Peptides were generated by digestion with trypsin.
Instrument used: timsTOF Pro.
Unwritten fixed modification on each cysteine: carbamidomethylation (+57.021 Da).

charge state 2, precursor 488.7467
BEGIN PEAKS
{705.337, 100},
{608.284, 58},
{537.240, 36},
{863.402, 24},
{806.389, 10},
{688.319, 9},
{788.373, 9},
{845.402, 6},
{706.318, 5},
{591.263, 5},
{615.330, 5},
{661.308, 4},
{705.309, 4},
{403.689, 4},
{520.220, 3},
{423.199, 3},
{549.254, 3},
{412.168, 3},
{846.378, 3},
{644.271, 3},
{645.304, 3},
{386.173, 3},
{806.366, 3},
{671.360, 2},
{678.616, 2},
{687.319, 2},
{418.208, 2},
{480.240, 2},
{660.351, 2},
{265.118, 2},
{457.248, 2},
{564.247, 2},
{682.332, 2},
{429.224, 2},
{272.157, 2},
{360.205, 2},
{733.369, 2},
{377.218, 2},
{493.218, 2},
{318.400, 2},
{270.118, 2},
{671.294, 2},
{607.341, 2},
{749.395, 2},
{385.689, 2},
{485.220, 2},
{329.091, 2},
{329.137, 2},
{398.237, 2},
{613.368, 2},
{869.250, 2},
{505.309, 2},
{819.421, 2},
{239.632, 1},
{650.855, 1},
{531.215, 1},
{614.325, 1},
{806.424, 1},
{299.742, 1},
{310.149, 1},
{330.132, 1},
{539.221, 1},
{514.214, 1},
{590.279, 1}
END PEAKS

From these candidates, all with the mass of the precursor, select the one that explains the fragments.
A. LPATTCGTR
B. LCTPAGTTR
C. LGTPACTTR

C

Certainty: near certain, 99%
Peak identities: y6 at 705.337, y5 at 608.284, y4 at 537.240, y8 at 863.402, y7 at 806.389, y6-NH3 at 688.319, y7-H2O at 788.373, y8-H2O at 845.402, y5-NH3 at 591.263, y7^2+ at 403.689, y4-NH3 at 520.220, y8-H2O^2+ at 423.199, y8-NH3 at 846.378, y6-H2O at 687.319, precursor-NH3^2+ at 480.240, b3 at 272.157, y3 at 377.218, y5-H2O at 590.279